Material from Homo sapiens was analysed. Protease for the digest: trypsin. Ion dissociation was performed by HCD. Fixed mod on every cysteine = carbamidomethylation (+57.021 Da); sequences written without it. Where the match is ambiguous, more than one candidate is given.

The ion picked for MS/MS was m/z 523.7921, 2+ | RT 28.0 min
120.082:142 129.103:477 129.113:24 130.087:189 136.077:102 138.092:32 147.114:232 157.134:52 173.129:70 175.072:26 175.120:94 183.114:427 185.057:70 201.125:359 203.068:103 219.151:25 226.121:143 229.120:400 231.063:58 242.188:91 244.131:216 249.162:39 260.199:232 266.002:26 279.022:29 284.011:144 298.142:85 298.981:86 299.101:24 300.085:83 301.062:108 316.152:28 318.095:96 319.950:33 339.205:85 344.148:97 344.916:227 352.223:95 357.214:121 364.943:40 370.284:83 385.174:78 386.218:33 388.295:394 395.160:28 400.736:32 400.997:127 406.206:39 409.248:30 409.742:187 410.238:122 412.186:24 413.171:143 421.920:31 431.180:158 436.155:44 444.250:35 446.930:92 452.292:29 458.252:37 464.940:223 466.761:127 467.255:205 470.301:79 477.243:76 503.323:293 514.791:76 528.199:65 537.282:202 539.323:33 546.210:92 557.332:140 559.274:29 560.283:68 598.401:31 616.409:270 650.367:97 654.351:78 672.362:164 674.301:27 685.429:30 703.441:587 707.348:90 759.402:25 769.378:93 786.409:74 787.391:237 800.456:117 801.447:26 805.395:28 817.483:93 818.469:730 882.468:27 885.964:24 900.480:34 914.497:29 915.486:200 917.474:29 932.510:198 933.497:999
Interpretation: IDN[Deamidated]SLDKLK
Certainty: near certain
Modifications: deamidation on N3; Elemental formula: C45H79N11O17; Monoisotopic mass: 1045.5655 Da; Protein: Activin receptor type-1 (ACVR1, Q04771); Neutral mass: 1045.570 Da; Residues whose order the peaks leave open: none
Labelled peaks: 129.103 y1-H2O | 130.087 y1-NH3 | 147.114 y1 | 175.072 int. N[Deamidated]S-CO | 185.057 int. N[Deamidated]S-H2O | 201.125 a2 | 203.068 int. N[Deamidated]S | 229.120 b2 | 231.063 int. DN[Deamidated] | 242.188 y2-H2O | 244.131 int. DK | 260.199 y2 | 300.085 int. DN[Deamidated]S-H2O | 316.152 a3 | 318.095 int. DN[Deamidated]S | 344.148 b3 | 352.223 y6++ | 357.214 int. LDK | 370.284 y3-H2O | 388.295 y3 | 400.736 y7-H2O++ | 409.742 y7++ | 413.171 b4-H2O | 431.180 b4 | 444.250 int. SLDK | 467.255 y8++ | 470.301 int. LDKL | 503.323 y4 | 514.791 precursor-H2O++ | 598.401 y5-H2O | 616.409 y5 | 685.429 y6-H2O | 703.441 y6 | 769.378 b7-H2O | 787.391 b7 | 800.456 y7-H2O | 801.447 y7-NH3 | 818.469 y7 | 882.468 b8-H2O | 900.480 b8 | 915.486 y8-H2O | 933.497 y8